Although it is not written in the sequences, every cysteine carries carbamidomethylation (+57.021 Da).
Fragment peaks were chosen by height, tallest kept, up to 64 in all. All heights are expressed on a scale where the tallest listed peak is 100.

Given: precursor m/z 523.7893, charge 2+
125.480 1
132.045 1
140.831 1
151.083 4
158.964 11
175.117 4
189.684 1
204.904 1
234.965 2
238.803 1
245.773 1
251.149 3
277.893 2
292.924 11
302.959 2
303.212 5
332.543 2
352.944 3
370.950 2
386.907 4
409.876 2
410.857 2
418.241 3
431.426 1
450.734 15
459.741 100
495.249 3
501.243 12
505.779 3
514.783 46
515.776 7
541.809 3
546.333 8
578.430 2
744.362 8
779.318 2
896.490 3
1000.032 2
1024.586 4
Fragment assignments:
b2+	251.15
y2+	303.21
y3+	418.24
b7++	450.73
b4+	501.24
prec-H2O++	514.78
y4+	546.33
b6+	744.36
Candidate sequences:
* LHLDKDRK with a sodium ion in place of a proton (+21.982 Da); the site is not settled	0.90
From protein: Large ribosomal subunit protein uL24 (rpl26, P78946); Protein's organism: Schizosaccharomyces pombe

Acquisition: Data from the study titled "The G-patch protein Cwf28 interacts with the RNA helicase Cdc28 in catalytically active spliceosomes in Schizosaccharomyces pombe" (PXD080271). The sample was sourced from Schizosaccharomyces pombe. The study asks which proteins associate with the essential fission yeast G-patch protein Cwf28, to place it within the spliceosome. Native Cwf28-containing complexes were isolated by tandem affinity purification from a TAP-tagged strain and identified by LC-MS/MS. Two biological replicates were each measured in technical duplicate, with no control pulldown. Sample conditions: strain: h- cwf28-TAP::KanMX4; genotype: Cwf28 C-terminally TAP-tagged; material: tandem affinity purification eluate from cells; treatment: bait: Cwf28-TAP; medium: YE + 5S, 32 °C; extract: tandem affinity purification, tryptic digest. Protein cleavage by trypsin. Spectra were recorded on LTQ Orbitrap Elite using HCD fragmentation.